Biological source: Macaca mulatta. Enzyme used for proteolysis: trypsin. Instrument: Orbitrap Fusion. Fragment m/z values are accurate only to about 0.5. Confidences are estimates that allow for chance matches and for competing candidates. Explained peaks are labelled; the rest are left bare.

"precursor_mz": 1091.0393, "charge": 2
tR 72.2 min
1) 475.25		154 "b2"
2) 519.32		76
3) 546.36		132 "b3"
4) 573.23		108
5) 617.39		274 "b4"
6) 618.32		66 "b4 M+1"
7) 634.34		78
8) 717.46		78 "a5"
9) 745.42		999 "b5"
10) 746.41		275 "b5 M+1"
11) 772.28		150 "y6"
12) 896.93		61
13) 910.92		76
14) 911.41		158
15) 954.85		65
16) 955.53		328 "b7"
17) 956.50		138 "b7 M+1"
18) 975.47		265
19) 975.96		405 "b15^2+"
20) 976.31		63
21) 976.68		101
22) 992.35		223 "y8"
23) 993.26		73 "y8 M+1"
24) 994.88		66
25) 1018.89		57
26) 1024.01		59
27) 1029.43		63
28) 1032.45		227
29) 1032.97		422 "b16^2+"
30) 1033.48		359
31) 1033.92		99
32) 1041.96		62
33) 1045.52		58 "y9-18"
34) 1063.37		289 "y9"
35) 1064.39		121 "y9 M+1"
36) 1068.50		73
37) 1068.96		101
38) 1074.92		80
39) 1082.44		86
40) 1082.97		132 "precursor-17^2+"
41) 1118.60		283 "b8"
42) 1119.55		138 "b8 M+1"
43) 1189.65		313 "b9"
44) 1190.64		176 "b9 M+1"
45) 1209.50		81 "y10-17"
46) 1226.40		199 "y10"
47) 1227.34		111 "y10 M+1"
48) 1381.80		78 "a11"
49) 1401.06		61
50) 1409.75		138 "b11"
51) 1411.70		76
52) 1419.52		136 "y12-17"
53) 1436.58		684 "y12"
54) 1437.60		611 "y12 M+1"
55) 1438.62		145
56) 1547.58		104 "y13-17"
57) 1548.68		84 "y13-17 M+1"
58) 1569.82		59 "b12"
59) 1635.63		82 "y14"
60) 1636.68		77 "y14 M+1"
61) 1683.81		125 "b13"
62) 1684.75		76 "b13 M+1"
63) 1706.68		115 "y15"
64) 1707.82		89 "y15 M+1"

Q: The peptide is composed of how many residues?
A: The peptide has 17 residues.

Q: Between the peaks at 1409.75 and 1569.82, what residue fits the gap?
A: That is a gap of 160.07, so it matches cysteine (C) with carbamidomethylation (residue mass 160.03).

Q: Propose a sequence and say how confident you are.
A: (+304.21)-GIAAQPLYAGYC(+57.02)NHENV [secure, 99%]